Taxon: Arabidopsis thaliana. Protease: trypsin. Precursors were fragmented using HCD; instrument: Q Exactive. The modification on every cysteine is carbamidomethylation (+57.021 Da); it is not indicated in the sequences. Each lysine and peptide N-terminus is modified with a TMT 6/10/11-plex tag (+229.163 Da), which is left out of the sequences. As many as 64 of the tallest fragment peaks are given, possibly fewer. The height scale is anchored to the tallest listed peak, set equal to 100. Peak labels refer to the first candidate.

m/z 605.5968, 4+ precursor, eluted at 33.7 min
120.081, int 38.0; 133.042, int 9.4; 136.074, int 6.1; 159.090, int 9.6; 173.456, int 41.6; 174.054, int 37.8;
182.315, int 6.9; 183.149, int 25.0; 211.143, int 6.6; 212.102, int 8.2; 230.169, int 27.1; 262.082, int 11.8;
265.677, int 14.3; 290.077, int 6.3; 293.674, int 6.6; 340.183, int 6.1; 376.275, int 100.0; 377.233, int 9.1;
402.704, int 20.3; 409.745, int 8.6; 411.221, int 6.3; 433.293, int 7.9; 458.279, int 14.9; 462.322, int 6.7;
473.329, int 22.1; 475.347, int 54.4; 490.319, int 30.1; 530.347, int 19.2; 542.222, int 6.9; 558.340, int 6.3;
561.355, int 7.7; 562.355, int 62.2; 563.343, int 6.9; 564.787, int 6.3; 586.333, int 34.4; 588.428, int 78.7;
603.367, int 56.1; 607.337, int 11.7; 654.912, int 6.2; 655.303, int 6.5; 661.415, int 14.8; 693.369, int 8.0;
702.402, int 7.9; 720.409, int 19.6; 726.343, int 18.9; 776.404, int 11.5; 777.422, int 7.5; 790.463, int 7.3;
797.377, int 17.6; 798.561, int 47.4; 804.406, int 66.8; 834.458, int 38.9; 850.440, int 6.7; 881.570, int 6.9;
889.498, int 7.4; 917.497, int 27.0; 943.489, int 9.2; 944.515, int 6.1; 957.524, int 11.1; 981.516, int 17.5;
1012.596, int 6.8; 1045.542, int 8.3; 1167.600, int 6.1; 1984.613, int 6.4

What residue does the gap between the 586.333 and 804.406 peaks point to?
With a residue mass of 218.069, tryptophan (W) with dioxidation matches the gap of 218.073.

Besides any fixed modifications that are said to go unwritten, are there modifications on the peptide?
Yes. What should be reported: dioxidation on W4 and oxidation on M11.

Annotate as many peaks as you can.
376.275 [y1 +K], 475.347 [y2 +V], 588.428 [y3 +L], 798.561 [y5 +PI], 458.279 [b2 +DI], 586.333 [b3 +Q], 804.406 [b4 +W[Dioxidation]], 917.497 [b5 +L], 1045.542 [b6 +Q], 558.340 [a3], 889.498 [a5], 159.090 [imm(W)], 230.169 [tag ion]

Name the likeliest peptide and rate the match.
* DIQW[Dioxidation]LQTITNM[Oxidation]PILVK (probable, 90%)

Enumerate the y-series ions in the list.
y1, y2, y3 and y5.

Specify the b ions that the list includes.
b2, b3, b4, b5 and b6.

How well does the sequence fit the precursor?
The calculated m/z comes out at 605.5972, for an error of -0.7 ppm.

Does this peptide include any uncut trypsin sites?
The peptide contains none.